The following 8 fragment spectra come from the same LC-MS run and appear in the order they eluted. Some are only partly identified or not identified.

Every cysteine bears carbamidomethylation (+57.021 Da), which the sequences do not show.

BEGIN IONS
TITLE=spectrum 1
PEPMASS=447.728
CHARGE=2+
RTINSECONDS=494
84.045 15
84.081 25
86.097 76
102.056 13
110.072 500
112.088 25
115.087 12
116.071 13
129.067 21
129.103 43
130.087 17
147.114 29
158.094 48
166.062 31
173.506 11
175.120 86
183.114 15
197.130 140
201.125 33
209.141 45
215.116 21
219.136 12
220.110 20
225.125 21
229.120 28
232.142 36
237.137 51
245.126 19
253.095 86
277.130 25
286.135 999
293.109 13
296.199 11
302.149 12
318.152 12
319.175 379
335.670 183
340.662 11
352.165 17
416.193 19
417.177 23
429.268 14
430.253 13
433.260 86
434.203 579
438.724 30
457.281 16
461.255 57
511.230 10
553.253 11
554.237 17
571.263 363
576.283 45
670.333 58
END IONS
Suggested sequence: (-17.03)-QIVHDSGR
Confidence: 0.99
PTMs: cyclisation to pyroglutamate on the N-terminus; Protein: Large ribosomal subunit protein uL2B (RPL2B, P0CX46); Protein positions: 47-54
Assigned peaks: 286.135: y5++, 434.203: y4, 110.072: imm(H), 319.175: y3, 571.263: y5, 335.670: y6++, 197.130: a2, 433.260: a4, 175.120: y1, 253.095: int HD, 86.097: imm(L/I), 670.333: y6, 461.255: b4, 237.137: int VH, 158.094: y1-NH3, 209.141: int VH-CO, 576.283: b5, 232.142: y2, 438.724: precursor-H2O++, 112.088: imm(R-NH3), 277.130: y5-H2O++, 417.177: y4-NH3, 225.125: b2, 215.116: y2-NH3, 416.193: y4-H2O, 554.237: y5-NH3, 352.165: int VHD, 84.045: a1, 302.149: y3-NH3, 296.199: a3, 553.253: y5-H2O

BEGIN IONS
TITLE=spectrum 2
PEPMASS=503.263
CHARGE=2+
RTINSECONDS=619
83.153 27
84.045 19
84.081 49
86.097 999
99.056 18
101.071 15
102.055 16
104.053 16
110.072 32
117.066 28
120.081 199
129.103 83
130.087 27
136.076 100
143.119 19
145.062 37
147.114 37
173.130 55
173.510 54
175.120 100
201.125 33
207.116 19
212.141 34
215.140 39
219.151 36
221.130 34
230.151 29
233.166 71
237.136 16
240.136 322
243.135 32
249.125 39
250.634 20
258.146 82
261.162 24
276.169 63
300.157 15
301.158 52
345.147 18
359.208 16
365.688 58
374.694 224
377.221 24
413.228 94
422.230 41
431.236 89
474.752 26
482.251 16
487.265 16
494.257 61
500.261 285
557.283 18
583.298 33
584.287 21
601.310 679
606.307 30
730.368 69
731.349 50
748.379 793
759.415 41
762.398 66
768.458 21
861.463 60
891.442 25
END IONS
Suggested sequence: KFNESQPR
Confidence: 0.80
Lower-ranked matches: KFENSQPR (prob. 0.05)
Assigned peaks (top candidate): 120.081: imm(F), 175.120: y1, 276.169: b2, 494.257: precursor-H2O++, 84.081: imm(K-NH3), 84.045: imm(E-H2O), 487.265: y4, 102.055: imm(E), 101.071: imm(Q)

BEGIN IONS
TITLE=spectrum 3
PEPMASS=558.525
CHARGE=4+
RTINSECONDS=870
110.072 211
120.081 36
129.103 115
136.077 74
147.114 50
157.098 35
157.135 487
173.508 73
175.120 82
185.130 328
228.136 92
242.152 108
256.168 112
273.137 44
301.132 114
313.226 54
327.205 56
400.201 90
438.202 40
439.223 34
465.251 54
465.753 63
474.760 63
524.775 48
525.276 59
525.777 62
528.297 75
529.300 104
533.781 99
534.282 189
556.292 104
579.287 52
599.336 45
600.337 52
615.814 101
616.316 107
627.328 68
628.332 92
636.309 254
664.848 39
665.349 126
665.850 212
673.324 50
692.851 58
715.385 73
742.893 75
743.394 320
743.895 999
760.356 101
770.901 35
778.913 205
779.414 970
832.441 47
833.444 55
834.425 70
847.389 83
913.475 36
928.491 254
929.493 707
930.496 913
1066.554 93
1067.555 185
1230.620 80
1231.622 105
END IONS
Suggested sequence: KGESTPPHPPENLSSSFYEK
Confidence: 0.90
PTMs: none; Protein: Aspartokinase (HOM3, P10869); Protein positions: 329-348
Assigned peaks: 636.309: b12++, 110.072: imm(H), 129.103: y1-H2O, 760.356: y6, 847.389: y7, 136.077: imm(Y), 692.851: b13++, 579.287: b11++, 147.114: y1, 673.324: y5, 120.081: imm(F), 439.223: y3

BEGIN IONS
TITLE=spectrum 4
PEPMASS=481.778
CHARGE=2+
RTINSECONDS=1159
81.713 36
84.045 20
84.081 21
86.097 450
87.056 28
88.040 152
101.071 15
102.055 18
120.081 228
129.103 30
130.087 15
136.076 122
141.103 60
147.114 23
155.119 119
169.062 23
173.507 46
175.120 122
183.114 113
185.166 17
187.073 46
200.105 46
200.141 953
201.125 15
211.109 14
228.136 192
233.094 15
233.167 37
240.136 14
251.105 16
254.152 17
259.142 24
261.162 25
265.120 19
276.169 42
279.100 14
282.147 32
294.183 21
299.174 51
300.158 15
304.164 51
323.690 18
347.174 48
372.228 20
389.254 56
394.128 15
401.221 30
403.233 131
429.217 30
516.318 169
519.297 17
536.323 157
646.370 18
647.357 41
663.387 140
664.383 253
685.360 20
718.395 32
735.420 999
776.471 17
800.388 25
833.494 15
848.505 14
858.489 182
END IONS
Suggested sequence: NIAQFLTR
Confidence: 0.99
PTMs: none; Protein: Medium-chain fatty acid ethyl ester synthase/esterase 2 (EHT1, P38295); Protein positions: 298-305
Assigned peaks: 735.420: y6, 200.141: a2, 86.097: imm(L/I), 664.383: y5, 120.081: imm(F), 228.136: b2, 536.323: y4, 175.120: y1, 389.254: y3, 299.174: b3, 347.174: int AQF, 200.105: int AQ, 276.169: y2, 647.357: y5-NH3, 233.167: int FL-CO, 282.147: b3-NH3, 718.395: y6-NH3, 87.056: a1, 261.162: int FL, 259.142: y2-NH3, 372.228: y3-NH3, 84.045: imm(Q-NH3), 323.690: y5-H2O++, 646.370: y5-H2O, 519.297: y4-NH3, 101.071: imm(Q), 848.505: y7, 211.109: b2-NH3

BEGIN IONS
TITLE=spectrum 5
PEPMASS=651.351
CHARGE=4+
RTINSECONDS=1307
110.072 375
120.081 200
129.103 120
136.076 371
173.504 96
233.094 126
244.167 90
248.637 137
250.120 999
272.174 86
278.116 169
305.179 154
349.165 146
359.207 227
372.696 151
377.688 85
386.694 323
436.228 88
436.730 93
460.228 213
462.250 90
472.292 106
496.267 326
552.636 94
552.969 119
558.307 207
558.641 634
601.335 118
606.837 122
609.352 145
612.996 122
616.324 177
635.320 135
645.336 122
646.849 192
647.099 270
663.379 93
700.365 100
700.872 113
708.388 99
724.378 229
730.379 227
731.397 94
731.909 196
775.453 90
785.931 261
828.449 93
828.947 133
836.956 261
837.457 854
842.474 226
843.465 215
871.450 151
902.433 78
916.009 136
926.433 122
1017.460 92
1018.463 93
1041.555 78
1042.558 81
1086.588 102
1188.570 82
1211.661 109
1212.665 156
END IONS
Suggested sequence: HTELPGHFIGLNTVDKLEESPLR
Confidence: 0.90
PTMs: none; Protein: Acetyl-CoA carboxylase (ACC1, Q00955); Protein positions: 25-47
Assigned peaks: 110.072: imm(H), 386.694: b7++, 647.099: precursor-NH3++++, 785.931: y14++, 730.379: y6, 842.474: y15++, 843.465: y7, 460.228: b8++, 120.081: imm(F), 646.849: precursor-H2O++++, 916.009: y16++, 635.320: b6, 601.335: y5, 700.872: y12++, 472.292: y4, 1086.588: y9, 700.365: b13-H2O++, 377.688: b7-H2O++

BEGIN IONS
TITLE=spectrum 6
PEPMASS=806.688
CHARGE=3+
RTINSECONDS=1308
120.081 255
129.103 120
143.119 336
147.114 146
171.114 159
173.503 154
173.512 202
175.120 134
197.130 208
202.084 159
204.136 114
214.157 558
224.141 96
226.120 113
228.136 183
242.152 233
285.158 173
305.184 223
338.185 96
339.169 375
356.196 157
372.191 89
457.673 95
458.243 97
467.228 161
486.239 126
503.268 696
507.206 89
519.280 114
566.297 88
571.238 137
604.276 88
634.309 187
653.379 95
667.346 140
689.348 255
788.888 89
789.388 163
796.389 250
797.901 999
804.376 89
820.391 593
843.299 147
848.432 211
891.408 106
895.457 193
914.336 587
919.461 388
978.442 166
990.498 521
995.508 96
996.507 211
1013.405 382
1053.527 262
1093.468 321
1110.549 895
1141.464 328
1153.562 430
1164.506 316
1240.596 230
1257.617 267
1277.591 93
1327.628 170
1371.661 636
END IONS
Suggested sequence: AEDGHDSMAVQIADSSDWPQMK
Confidence: 0.99
PTMs: none; Protein: Diphosphomevalonate decarboxylase (MVD1, P32377); Protein positions: 172-193
Assigned peaks: 503.268: y4, 914.336: b9, 1013.405: b10, 1141.464: b11, 1093.468: y9, 1164.506: y10, 689.348: y5, 978.442: y8, 843.299: b8, 147.114: y1, 571.238: b11++, 486.239: y4-NH3, 129.103: y1-H2O, 891.408: y7, 457.673: b9++, 1277.591: y11, 507.206: b10++, 804.376: y6

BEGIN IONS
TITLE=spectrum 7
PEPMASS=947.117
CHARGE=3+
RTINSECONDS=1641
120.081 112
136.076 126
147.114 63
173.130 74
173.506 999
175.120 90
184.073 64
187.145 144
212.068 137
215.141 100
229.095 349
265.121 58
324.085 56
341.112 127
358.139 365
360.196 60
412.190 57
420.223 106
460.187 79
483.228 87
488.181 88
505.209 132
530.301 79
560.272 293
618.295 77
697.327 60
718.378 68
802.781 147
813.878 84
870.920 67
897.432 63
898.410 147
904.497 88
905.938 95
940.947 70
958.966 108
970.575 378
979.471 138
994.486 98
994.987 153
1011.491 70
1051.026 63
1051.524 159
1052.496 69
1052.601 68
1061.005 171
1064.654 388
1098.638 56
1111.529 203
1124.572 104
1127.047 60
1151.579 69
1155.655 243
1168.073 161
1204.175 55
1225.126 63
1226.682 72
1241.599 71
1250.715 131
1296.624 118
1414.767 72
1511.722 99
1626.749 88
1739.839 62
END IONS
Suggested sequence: NNEFLTYFAIDSQGDLLSNHPDNSK
Confidence: 0.99
PTMs: none; Protein: Methylenetetrahydrofolate reductase 2 (MET13, P53128); Protein positions: 490-514
Assigned peaks: 358.139: b3, 229.095: b2, 560.272: y5, 1111.529: y20++, 1061.005: y19++, 1168.073: y21++, 898.410: y8, 187.145: int LT-CO, 979.471: y18++, 212.068: b2-NH3, 505.209: b4, 341.112: b3-NH3, 136.076: imm(Y), 1296.624: y12, 120.081: imm(F), 1124.572: y10, 215.141: int LT, 1511.722: y14, 905.938: y17++, 488.181: b4-NH3, 1626.749: y15, 483.228: int TYFA, 813.878: y15++, 618.295: b5, 1241.599: y22++, 1011.491: y9, 1052.496: y19-NH3++, 897.432: y17-NH3++, 147.114: y1, 1739.839: y16, 697.327: y6, 265.121: int TY, 412.190: int TYF

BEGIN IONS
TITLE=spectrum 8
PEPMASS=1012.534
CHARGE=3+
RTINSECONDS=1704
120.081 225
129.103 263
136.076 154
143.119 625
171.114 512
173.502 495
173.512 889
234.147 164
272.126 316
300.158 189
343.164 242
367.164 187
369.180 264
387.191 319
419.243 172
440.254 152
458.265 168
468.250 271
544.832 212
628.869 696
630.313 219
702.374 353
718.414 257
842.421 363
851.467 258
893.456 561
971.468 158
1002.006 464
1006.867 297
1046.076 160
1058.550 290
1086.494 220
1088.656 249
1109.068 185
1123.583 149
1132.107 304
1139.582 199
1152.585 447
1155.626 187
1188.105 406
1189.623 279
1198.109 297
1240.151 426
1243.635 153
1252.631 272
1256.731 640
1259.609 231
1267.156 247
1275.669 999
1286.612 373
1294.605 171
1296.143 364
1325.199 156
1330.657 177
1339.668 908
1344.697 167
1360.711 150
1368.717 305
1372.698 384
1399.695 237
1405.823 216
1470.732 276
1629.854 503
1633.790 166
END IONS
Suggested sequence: GLESVATDATHLLNNQDPLNTIKDQLSK
Confidence: 0.90
PTMs: none; Protein: Sulfite reductase [NADPH] subunit beta (MET5, P47169); Protein positions: 40-67
Assigned peaks: 1275.669: y23++, 628.869: y11++, 1256.731: y11, 143.119: a2, 171.114: b2, 1240.151: y22++, 387.191: b4, 1368.717: y25++, 1132.107: y20++, 1006.867: precursor-NH3+++, 1189.623: y21++, 468.250: b5-H2O, 369.180: b4-H2O, 129.103: y1-H2O, 718.414: y6, 1267.156: y23-NH3++, 300.158: b3, 458.265: y4-NH3, 234.147: y2, 1046.076: y18++, 1325.199: y24++

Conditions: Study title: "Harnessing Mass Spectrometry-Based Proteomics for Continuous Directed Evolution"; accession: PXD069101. The sample was prepared from Saccharomyces cerevisiae. Yeast OrthoRep populations carrying the Arabidopsis methionine synthases AtMS1 or AtMS2 were continuously evolved under rising selenomethionine in methionine-free medium. Label-free untargeted proteomics compared evolved with unevolved (starter) populations of each enzyme to assess target enzyme abundance and host methionine metabolic adaptation. Conditions of this sample: method: nano C18 LC, Orbitrap Fusion DDA, label-free. Peptides were produced with trypsin as the protease. Ions fragmented via HCD.